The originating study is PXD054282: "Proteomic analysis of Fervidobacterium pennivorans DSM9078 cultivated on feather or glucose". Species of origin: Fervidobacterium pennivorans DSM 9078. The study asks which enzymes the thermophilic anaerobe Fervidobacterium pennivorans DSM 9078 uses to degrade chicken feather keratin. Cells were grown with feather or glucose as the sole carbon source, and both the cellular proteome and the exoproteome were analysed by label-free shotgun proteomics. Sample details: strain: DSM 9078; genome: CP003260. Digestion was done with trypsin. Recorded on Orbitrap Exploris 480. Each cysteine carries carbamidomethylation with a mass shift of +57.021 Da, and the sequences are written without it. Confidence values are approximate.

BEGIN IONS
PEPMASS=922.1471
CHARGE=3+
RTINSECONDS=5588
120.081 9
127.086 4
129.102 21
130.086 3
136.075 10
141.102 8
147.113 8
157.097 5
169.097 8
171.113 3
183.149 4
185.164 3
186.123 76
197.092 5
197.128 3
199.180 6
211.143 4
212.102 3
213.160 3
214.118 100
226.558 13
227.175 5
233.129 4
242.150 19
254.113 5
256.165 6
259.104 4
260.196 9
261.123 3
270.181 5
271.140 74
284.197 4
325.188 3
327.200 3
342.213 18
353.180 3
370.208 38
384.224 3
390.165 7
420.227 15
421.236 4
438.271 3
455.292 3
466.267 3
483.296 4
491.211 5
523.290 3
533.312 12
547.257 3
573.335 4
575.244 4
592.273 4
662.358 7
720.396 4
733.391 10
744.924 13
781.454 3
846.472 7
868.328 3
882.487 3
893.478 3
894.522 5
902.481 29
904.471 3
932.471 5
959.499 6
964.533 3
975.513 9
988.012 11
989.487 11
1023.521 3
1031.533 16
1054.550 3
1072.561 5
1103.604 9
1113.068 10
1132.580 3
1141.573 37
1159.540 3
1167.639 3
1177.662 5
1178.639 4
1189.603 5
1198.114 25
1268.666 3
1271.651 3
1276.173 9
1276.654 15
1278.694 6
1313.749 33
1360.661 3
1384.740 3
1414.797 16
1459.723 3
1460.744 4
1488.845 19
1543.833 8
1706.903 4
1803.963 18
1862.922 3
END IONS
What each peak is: 147.113 [y1], 260.196 [y2], 420.227 [y3], 533.312 [y4], 662.358 [y5], 733.391 [y6], 846.472 [y7], 975.513 [y8], 1103.604 [y9], 1313.749 [y11], 1414.797 [y12], 1543.833 [y13], 1706.903 [y14], 1803.963 [y15], 902.481 [y15(2+)], 959.499 [y16(2+)], 988.012 [y17(2+)], 1031.533 [y18(2+)], 1113.068 [y19(2+)], 1141.573 [y20(2+)], 1198.114 [y21(2+)], 1276.173 [y23(2+)], 214.118 [b2], 271.140 [b3], 370.208 [b4], 483.296 [b5], 129.102 [y1-18], 130.086 [y1-17], 893.478 [y15-18(2+)], 1132.580 [y20-18(2+)], 1189.603 [y21-17(2+)], 197.092 [b2-17], 254.113 [b3-17], 353.180 [b4-17], 466.267 [b5-17], 523.290 [b6-17], 186.123 [a2], 342.213 [a4], 157.097 [internal VG], 171.113 [internal IG], 183.149 [internal PI-28], 185.164 [internal VI-28], 211.143 [internal PI], 212.102 [internal NP], 213.160 [internal VI], 233.129 [internal PY-28], 256.165 [internal VGV], 259.104 [internal SGN], 261.123 [internal PY], 270.181 [internal GVI], 327.200 [internal GVIG], 390.165 [internal PYE], 491.211 [internal PYET], 136.075 [immonium Y]
Leading candidate: NVGVIGYSGNPYETPIKEIAELCLK (99%)
Modifications: only the fixed ones
Calculated mass: 2763.4153 Da
Precursor error: +1.5 ppm
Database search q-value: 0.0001
Source protein: TIGR00725 family protein (Ferpe_1325, H9UD09)
Location: 8-32